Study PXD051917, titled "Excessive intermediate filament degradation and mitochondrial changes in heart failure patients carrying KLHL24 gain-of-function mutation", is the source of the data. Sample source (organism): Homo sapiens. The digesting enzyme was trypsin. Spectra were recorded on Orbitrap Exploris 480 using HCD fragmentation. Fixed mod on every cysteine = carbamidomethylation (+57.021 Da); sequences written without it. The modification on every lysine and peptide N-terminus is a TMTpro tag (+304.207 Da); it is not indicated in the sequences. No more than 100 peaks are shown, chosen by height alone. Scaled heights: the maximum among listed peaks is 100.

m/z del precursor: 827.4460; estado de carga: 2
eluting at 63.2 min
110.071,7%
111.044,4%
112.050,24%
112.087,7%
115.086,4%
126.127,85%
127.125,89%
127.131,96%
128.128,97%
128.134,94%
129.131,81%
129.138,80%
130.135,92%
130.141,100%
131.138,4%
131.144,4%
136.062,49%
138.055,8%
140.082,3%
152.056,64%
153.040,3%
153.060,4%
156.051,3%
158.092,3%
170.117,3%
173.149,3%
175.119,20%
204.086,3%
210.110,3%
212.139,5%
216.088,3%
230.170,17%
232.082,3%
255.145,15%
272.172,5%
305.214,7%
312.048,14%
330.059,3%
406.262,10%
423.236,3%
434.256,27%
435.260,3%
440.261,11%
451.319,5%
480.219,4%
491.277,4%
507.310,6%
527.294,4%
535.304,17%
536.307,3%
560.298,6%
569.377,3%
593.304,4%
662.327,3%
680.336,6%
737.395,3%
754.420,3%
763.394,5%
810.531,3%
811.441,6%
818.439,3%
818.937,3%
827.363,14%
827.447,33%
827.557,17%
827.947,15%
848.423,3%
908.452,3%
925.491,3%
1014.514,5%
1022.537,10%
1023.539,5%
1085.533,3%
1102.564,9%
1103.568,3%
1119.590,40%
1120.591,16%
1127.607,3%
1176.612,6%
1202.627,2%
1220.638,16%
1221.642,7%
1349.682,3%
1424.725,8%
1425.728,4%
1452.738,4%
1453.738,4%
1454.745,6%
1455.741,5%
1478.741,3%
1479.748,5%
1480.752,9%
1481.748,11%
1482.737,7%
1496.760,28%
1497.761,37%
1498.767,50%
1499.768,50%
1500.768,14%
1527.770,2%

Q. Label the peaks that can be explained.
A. 175.119 = y(1); 272.172 = y(2); 440.261 = y(4); 527.294 = y(5); 754.420 = y(7); 811.441 = y(8); 925.491 = y(9); 1022.537 = y(10); 1119.590 = y(11); 560.298 = y(11)++; 1220.638 = y(12); 434.256 = b(1); 535.304 = b(2); 1014.514 = b(7); 1127.607 = b(8); 158.092 = y(1)-NH3; 255.145 = y(2)-NH3; 423.236 = y(4)-NH3; 737.395 = y(7)-NH3; 908.452 = y(9)-NH3; 1102.564 = y(11)-NH3; 1202.627 = y(12)-H2O; 406.262 = a(1); 507.310 = a(2); 818.439 = parent-H2O++; 827.447 = parent++; 480.219 = internal PPNGN; 593.304 = internal PPNGNL; 112.087 = imm R-NH3; 305.214 = whole tag; 126.127 = reporter; 127.125 = reporter; 127.131 = reporter; 128.128 = reporter; 128.134 = reporter; 129.131 = reporter; 129.138 = reporter; 130.135 = reporter; 130.141 = reporter; 131.138 = reporter; 131.144 = reporter; 435.260 = b(1) iso1; 536.307 = b(2) iso1; 818.937 = parent-H2O++ iso1; 827.947 = parent++ iso1; 1023.539 = y(10) iso1; 1103.568 = y(11)-NH3 iso1; 1120.591 = y(11) iso1; 1221.642 = y(12) iso1

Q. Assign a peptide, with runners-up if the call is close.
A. {"ETPPNGNLSPAPR": 0.99}

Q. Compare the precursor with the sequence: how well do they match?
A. Calculated m/z 827.4476 implies an error of -1.9 ppm.

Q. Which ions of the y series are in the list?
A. y1, y2, y4, y5, y7, y8, y9, y10, y11 and y12.

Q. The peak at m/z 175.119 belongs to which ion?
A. Peak m/z 175.119 -> y(1): the last residue (R), charge 1+.

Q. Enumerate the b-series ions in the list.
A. b1, b2, b7 and b8.